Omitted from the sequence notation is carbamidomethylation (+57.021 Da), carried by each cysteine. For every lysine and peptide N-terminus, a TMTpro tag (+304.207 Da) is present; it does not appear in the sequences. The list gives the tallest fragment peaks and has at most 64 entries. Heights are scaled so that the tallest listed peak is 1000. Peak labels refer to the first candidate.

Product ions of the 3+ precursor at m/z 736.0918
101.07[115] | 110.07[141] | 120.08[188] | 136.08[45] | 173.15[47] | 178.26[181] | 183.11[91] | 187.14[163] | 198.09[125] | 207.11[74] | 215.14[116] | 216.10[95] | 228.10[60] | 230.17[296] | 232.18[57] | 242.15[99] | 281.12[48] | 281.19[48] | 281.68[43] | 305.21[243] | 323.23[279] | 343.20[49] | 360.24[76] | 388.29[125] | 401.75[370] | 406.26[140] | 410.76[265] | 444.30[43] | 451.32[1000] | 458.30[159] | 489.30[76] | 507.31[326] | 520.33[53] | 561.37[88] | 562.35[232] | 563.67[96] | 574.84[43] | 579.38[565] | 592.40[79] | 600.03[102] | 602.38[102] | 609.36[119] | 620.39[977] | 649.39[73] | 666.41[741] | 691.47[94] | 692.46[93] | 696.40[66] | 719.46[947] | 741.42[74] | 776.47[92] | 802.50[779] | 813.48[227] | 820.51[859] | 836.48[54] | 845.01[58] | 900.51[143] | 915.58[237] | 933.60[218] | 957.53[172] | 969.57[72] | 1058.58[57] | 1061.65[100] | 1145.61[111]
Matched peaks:
* 451.32 = y1
* 579.38 = y2
* 666.41 = y3
* 813.48 = y4
* 900.51 = y5
* 957.53 = y6
* 1058.58 = y7
* 1145.61 = y8
* 406.26 = b1
* 507.31 = b2
* 620.39 = b3
* 719.46 = b4
* 820.51 = b5
* 933.60 = b6
* 1061.65 = b7
* 561.37 = y2-H2O
* 562.35 = y2-NH3
* 281.68 = y2-NH3^2+
* 649.39 = y3-NH3
* 489.30 = b2-H2O
* 602.38 = b3-H2O
* 802.50 = b5-H2O
* 915.58 = b6-H2O
* 592.40 = a3
* 691.47 = a4
* 187.14 = internal TL-CO
* 198.09 = internal QS-H2O
* 215.14 = internal TL
* 216.10 = internal QS
* 242.15 = internal IQ
* 343.20 = internal TIQ
* 101.07 = imm Q
* 120.08 = imm F
* 305.21 = tag ion
Candidates, best first:
  TTLVTIQSTGSFSQK (confidence 0.99)
Mods: only the fixed ones
Calculated monoisotopic mass: 2205.2502 Da
Precursor mass error: +1.5 ppm
Protein match: Murinoglobulin-1 (Mug1, P28665)
Residues: 1277-1291
Residues whose order the peaks leave open: none

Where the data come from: The sample comes from Mus musculus. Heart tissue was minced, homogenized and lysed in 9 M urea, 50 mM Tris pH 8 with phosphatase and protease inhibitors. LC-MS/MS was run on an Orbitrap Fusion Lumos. Conditions of this sample: material: heart. Cleavage enzyme: trypsin. Acquisition: HCD on Orbitrap Fusion Lumos.